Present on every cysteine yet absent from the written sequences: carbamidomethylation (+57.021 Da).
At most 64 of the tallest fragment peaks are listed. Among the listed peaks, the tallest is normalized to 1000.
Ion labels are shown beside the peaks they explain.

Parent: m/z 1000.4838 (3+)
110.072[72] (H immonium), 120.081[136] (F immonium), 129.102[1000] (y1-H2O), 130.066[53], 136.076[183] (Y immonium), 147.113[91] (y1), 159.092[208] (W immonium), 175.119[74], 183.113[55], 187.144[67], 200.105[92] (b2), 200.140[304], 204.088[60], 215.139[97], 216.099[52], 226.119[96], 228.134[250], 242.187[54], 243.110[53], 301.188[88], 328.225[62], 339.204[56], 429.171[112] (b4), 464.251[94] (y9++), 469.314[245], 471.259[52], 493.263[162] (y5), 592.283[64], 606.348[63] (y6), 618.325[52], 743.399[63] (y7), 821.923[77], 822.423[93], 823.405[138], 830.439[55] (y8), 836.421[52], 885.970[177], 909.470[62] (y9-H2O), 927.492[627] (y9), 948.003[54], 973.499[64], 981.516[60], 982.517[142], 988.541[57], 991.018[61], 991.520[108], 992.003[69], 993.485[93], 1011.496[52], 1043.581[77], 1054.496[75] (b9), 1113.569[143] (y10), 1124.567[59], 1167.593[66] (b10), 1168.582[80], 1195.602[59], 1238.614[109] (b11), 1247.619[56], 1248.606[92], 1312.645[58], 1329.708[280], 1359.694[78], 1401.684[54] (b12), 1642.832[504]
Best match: [Carbamyl]-GVNDVEFHIIAYGGENQWPSHITTGSK
P(correct): 50%
Measured neutral mass: 2998.430 Da

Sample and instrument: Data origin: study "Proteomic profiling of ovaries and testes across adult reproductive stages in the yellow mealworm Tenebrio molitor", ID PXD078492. The biological source of the sample is Tenebrio molitor. Gonad proteins digested to peptides; EASY-nLC 1200 with C18 trap and 15 cm analytical column, 120-min gradient, Q Exactive HF, data-dependent acquisition. Experimental condition: material: ovary; time: 1 days post-eclosion. The proteins were cleaved with trypsin. Instrument and fragmentation method: Q Exactive HF, HCD.